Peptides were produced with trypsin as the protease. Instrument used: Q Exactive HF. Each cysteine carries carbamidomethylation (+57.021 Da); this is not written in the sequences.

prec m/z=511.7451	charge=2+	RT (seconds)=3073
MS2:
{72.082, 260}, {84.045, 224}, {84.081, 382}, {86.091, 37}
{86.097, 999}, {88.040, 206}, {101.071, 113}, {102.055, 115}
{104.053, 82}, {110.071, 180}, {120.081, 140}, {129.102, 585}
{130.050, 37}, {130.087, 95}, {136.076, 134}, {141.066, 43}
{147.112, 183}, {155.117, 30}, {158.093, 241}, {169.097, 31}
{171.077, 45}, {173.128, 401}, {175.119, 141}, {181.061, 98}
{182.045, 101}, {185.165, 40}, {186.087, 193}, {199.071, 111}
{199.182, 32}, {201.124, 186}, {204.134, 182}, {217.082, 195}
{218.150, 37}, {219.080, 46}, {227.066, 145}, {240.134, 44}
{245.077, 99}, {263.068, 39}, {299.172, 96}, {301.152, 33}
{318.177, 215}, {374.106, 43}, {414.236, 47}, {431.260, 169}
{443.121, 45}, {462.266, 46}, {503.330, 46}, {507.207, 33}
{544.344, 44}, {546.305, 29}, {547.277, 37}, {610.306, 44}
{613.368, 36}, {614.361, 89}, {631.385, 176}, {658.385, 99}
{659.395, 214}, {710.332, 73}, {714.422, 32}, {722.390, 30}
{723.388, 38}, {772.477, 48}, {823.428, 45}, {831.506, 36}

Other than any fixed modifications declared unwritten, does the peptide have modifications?
Yes, the peptide is modified: acetylation on the N-terminus and oxidation on M3.

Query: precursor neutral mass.
1021.476 Da [(m/z − 1.00728) × 2].

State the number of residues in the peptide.
It contains 9 residues.

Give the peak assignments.
84.081 = imm. K-NH3, 86.097 = imm. L/I, 88.040 = imm. D, 102.055 = a1, 104.053 = imm. M, 129.102 = y1-H2O, 130.050 = b1, 130.087 = y1-NH3, 147.112 = y1, 204.134 = y2, 217.082 = a2, 227.066 = b2-H2O, 245.077 = b2, 301.152 = y3-NH3, 318.177 = y3, 414.236 = y4-NH3, 431.260 = y4, 544.344 = y5, 613.368 = y6-H2O

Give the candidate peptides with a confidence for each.
1) [+42.0106]-SDM[+15.9949]SLLNGK [99%]

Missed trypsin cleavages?
No missed sites.

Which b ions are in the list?
b1 and b2.